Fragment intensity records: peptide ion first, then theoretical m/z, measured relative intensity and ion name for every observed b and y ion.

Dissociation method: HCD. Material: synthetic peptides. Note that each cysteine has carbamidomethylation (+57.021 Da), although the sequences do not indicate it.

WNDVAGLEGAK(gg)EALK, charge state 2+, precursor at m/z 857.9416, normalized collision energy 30
147.113 = 11 <y1>
260.197 = 9 <y2>
301.130 = 21 <b2>
331.234 = 11 <y3>
416.156 = 82 <b3>
460.277 = 14 <y4>
480.261 = 1 <y8^2+>
515.225 = 15 <b4>
565.314 = 3 <y10^2+>
586.262 = 9 <b5>
600.833 = 5 <y11^2+>
643.283 = 3 <b6>
702.414 = 14 <y5>
707.880 = 3 <y13^2+>
756.367 = 7 <b7>
764.902 = 5 <y14^2+>
773.452 = 9 <y6>
830.473 = 48 <y7>
885.410 = 2 <b8>
959.516 = 53 <y8>
1013.469 = 2 <b10>
1072.600 = 19 <y9>
1129.621 = 86 <y10>
1200.658 = 100 <y11>
1299.727 = 14 <y12>
1414.754 = 17 <y13>
1528.797 = 5 <y14>

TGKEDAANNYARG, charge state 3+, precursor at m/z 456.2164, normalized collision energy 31
159.076 = 13 <b2>
232.140 = 19 <y2>
233.624 = 6 <y4^2+>
266.124 = 7 <b5^2+>
287.171 = 7 <b3>
301.643 = 17 <b6^2+>
303.178 = 100 <y3>
337.161 = 6 <b7^2+>
394.183 = 6 <b8^2+>
416.214 = 7 <b4>
451.204 = 10 <b9^2+>
466.241 = 86 <y4>
476.218 = 4 <y9^2+>
531.241 = 20 <b5>
580.284 = 72 <y5>
602.278 = 76 <b6>
633.297 = 4 <y12^2+>
673.315 = 44 <b7>
694.327 = 54 <y6>
787.358 = 15 <b8>
901.401 = 7 <b9>

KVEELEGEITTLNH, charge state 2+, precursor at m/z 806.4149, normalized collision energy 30
156.077 = 100 <y1>
228.171 = 15 <b2>
270.120 = 70 <y2>
357.213 = 15 <b3>
383.204 = 25 <y3>
484.251 = 25 <y4>
486.256 = 10 <b4>
514.269 = 5 <b9^2+>
585.299 = 35 <y5>
599.340 = 25 <b5>
698.383 = 15 <y6>
728.383 = 20 <b6>
785.404 = 15 <b7>
827.426 = 5 <y7>
884.447 = 40 <y8>
914.447 = 25 <b8>
1013.490 = 35 <y9>
1027.531 = 25 <b9>
1126.574 = 20 <y10>
1128.578 = 10 <b10>
1229.626 = 20 <b11>
1255.616 = 15 <y11>
1342.710 = 20 <b12>
1384.659 = 30 <y12>
1456.753 = 20 <b13>
1483.728 = 10 <y13>

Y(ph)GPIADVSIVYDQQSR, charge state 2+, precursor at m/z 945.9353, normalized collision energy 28
175.119 = 5 <y1>
301.058 = 5 <b2>
398.111 = 16 <b3>
511.195 = 19 <b4>
518.268 = 19 <y4>
582.232 = 28 <b5>
633.295 = 17 <y5>
697.259 = 6 <b6>
795.910 = 6 <y14^2+>
796.358 = 56 <y6>
895.427 = 67 <y7>
1008.511 = 27 <y8>
1095.543 = 100 <y9>
1194.611 = 34 <y10>
1309.638 = 66 <y11>
1380.675 = 81 <y12>

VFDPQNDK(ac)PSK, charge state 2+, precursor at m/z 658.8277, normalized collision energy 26
147.113 = 2 <y1>
234.145 = 2 <y2>
247.144 = 19 <b2>
331.198 = 19 <y3>
362.171 = 24 <b3>
429.719 = 2 <y7^2+>
478.246 = 100 <y8^2+>
501.303 = 9 <y4>
535.759 = 28 <y9^2+>
587.282 = 1 <b5>
609.293 = 5 <y10^2+>
616.330 = 5 <y5>
730.373 = 12 <y6>
816.352 = 1 <b7>
858.432 = 6 <y7>
955.484 = 70 <y8>
986.458 = 5 <b8>
1070.511 = 43 <y9>
1217.580 = 5 <y10>

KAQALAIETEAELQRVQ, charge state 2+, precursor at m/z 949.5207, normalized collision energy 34
147.076 = 85 <y1>
200.139 = 18 <b2>
246.145 = 21 <y2>
328.198 = 25 <b3>
399.235 = 27 <b4>
402.246 = 13 <y3>
512.319 = 48 <b5>
530.305 = 16 <y4>
583.356 = 46 <b6>
643.389 = 29 <y5>
696.440 = 25 <b7>
772.431 = 9 <y6>
825.483 = 9 <b8>
843.468 = 41 <y7>
885.473 = 45 <y16^2+>
972.511 = 27 <y8>
1073.559 = 64 <y9>
1202.601 = 100 <y10>
1315.685 = 72 <y11>
1386.722 = 75 <y12>
1499.806 = 19 <y13>

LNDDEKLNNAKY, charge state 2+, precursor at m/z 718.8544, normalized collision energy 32
182.081 = 27 <y1>
228.134 = 73 <b2>
310.176 = 100 <y2>
343.161 = 21 <b3>
381.213 = 23 <y3>
458.188 = 23 <b4>
490.264 = 8 <y8^2+>
495.256 = 15 <y4>
528.751 = 8 <b9^2+>
547.777 = 15 <y9^2+>
587.231 = 17 <b5>
605.291 = 33 <y10^2+>
609.299 = 35 <y5>
628.318 = 27 <b11^2+>
662.312 = 52 <y11^2+>
715.326 = 23 <b6>
722.383 = 40 <y6>
828.410 = 23 <b7>
850.478 = 29 <y7>
942.453 = 17 <b8>
979.521 = 27 <y8>
1056.496 = 17 <b9>
1094.548 = 27 <y9>
1127.533 = 60 <b10>
1209.575 = 44 <y10>